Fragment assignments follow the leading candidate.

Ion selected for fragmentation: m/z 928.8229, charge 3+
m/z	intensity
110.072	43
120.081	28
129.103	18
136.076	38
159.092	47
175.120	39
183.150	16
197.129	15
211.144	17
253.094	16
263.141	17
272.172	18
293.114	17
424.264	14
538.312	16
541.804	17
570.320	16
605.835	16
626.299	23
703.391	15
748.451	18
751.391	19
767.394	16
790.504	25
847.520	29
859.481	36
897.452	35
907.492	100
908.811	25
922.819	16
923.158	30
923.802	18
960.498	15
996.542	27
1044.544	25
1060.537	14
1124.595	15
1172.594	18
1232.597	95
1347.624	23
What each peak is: none made
First choice: no reliable match

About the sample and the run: Species sampled: Homo sapiens. The proteins had been digested by trypsin. Data were collected with HCD fragmentation on Q Exactive.